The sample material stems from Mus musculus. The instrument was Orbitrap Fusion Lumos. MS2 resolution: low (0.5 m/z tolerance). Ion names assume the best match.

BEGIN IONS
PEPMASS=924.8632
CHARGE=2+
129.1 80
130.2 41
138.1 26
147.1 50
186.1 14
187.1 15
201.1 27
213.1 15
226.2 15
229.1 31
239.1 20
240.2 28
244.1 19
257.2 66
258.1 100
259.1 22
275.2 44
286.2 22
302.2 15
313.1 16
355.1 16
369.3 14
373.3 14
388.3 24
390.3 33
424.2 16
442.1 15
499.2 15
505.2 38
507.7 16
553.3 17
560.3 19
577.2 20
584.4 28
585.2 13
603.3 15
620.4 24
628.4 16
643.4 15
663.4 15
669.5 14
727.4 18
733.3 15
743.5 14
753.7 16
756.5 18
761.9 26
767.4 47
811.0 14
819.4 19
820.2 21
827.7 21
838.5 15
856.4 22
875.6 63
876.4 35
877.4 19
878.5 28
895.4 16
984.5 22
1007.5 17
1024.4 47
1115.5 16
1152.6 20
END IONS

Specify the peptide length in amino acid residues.
15 residues long.

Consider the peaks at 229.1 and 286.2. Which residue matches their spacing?
The residue mass of glycine (G) is 57.0, which matches the gap of 57.1.

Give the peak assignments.
258.1 = a3 | 129.1 = y1-H2O | 257.2 = y2-H2O | 875.6 = prec-H3PO4++ | 147.1 = y1 | 1024.4 = y8 | 767.4 = y6 | 275.2 = y2 | 505.2 = y4 | 390.3 = y3 | 229.1 = b2 | 201.1 = a2 | 620.4 = y5 | 286.2 = b3 | 856.4 = b8-H3PO4 | 984.5 = b9-H3PO4 | 1152.6 = y9 | 819.4 = y14-H3PO4++ | 727.4 = b7-H3PO4 | 895.4 = y7 | 733.3 = y12-H3PO4++ | 811.0 = y13++

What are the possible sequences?
LDGES[Phospho]DKEQFDDDQK (confidence 99%)

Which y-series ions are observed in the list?
y1, y2, y3, y4, y5, y6, y7, y8, y9 and y13.

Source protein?
Calmodulin-regulated spectrin-associated protein 2 (Camsap2, Q8C1B1), residues 1116 to 1130.

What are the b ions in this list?
b2 and b3.